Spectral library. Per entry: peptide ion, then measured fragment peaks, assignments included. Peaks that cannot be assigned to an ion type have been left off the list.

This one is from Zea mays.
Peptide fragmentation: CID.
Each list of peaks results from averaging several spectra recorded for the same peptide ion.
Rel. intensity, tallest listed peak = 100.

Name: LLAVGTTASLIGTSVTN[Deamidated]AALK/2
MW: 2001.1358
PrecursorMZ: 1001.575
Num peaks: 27
298.21 21 b3+
331.23 14 y3+
369.28 14 a4+
397.27 13 b4+
517.29 20 y5+
537.33 11 b6-H2O+
555.34 18 b6+
618.34 26 y6+
638.38 18 b7-H2O+
656.39 18 b7+
709.41 20 b8-H2O+
717.40 12 y7+
727.42 28 b8+
796.44 18 b9-H2O+
804.44 29 y8+
852.96 17 y18++
888.48 15 y19++
905.48 22 y9+
909.53 27 b10-H2O+
927.54 25 b10+
962.50 100 y10+
992.56 26 prec-H2O++
1022.61 10 b11-H2O+
1040.62 31 b11+
1075.59 49 y11+
1275.70 20 y13+
1346.74 12 y14+
Est. probability: 99%

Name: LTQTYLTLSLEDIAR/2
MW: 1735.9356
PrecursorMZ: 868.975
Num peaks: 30
325.18 15 b3-H2O+
343.19 9 b3+
426.23 17 b4-H2O+
444.24 26 b4+
474.26 11 y4+
494.22 6 TQTY internal
506.25 7 QTYL internal
589.29 39 b5-H2O+
603.30 22 y5+
692.39 8 a6+
702.37 17 b6-H2O+
703.37 10 b6-H2O+ 13C
716.38 30 y6+
720.38 23 b6+
752.89 16 y13-H2O++
761.90 17 y13++
785.41 11 y7-H2O+
803.41 100 y7+
812.42 8 y14++
821.43 17 b7+
859.96 23 prec-H2O++
898.49 7 y8-H2O+
916.50 64 y8+
934.51 11 b8+
1003.53 6 b9-H2O+
1017.54 79 y9+
1130.63 54 y10+
1293.69 15 y11+
1394.74 8 y12+
1395.74 10 y12+ 13C
Est. probability: 99%